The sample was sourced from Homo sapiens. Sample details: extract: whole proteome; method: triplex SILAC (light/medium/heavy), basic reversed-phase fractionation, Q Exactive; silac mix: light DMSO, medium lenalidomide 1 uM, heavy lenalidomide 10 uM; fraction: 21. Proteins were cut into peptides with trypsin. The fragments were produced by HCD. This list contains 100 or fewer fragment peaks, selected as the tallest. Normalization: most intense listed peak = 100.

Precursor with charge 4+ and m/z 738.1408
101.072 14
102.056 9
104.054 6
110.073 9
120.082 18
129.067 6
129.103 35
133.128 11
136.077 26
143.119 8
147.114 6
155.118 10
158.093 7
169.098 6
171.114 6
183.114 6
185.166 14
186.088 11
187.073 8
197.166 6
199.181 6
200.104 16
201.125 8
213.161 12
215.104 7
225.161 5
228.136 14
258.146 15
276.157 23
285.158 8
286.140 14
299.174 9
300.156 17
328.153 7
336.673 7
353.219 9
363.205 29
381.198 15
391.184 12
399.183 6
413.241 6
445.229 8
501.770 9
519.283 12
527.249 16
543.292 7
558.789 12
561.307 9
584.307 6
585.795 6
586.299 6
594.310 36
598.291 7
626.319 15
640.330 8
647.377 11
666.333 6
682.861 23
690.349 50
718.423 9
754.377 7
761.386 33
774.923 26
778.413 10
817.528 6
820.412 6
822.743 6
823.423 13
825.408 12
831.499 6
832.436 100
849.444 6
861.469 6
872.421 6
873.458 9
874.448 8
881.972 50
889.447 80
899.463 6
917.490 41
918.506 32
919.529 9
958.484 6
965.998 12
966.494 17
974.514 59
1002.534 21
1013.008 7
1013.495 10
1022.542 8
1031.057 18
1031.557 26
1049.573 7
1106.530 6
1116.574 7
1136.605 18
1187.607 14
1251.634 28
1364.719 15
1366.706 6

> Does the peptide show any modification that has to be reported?
No, none to report.

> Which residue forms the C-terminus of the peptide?
Lysine [K].

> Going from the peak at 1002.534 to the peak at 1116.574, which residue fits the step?
The separation is 114.040, consistent with asparagine (N) at residue mass 114.043.

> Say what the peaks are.
* 147.11 = y1 +K
* 276.16 = y2 +E
* 391.18 = y3 +D
* 519.28 = y4 +K
* 647.38 = y5 +K
* 831.50 = y7 +LA
* 1049.57 = y9 +MS
* 1136.61 = y10 +S
* 1251.63 = y11 +D
* 626.32 = y11++
* 1364.72 = y12 +I
* 682.86 = y12++
* 774.92 = y14++ +AL
* 832.44 = y15++ +D
* 881.97 = y16++ +V
* 917.49 = y17++ +A
* 974.51 = y18++ +N
* 1031.06 = y19++ +L
* 363.21 = b3 +KYA
* 561.31 = b5 +PT
* 690.35 = b6 +E
* 761.39 = b7 +A
* 381.20 = b7++
* 889.45 = b8 +Q
* 445.23 = b8++
* 1002.53 = b9 +L
* 501.77 = b9++
* 1116.57 = b10 +N
* 558.79 = b10++
* 1187.61 = b11 +A
* 594.31 = b11++
* 129.10 = y1-H2O
* 258.15 = y2-H2O
* 1031.56 = y9-H2O
* 873.46 = y16-NH3++
* 966.00 = y18-NH3++
* 1022.54 = y19-NH3++
* 543.29 = b5-H2O
* 336.67 = b6-H2O++
* 872.42 = b8-NH3
* 585.80 = b11-NH3++
* 143.12 = internal-AV-CO
* 158.09 = internal-NA-CO
* 169.10 = internal-AP
* 171.11 = internal-AV
* 183.11 = internal-SL-H2O
* 186.09 = internal-NA
* 187.07 = internal-DA
* 200.10 = internal-AQ
* 201.13 = internal-SL
* 215.10 = internal-VD
* 228.14 = internal-LN
* 285.16 = internal-NAV
* 286.14 = internal-AVD
* 299.17 = internal-LNA
* 300.16 = internal-DAL
* 328.15 = internal-PTE
* 413.24 = internal-DALI
* 527.25 = internal-PTEAQ
* 640.33 = internal-PTEAQL
* 101.07 = Q immonium
* 102.06 = E immonium
* 104.05 = M immonium
* 136.08 = Y immonium
* 586.30 = b11-NH3++ M+1
* 966.49 = y18-NH3++ M+1

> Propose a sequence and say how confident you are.
KYAPTEAQLNAVDALIDSMSLAKKDEK, probability 99%

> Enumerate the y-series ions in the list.
y1, y2, y3, y4, y5, y7, y9, y10, y11, y12, y14, y15, y16, y17, y18 and y19.

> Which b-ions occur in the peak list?
b3, b5, b6, b7, b8, b9, b10 and b11.

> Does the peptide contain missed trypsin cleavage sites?
3 in total, after K1, K23 and K24.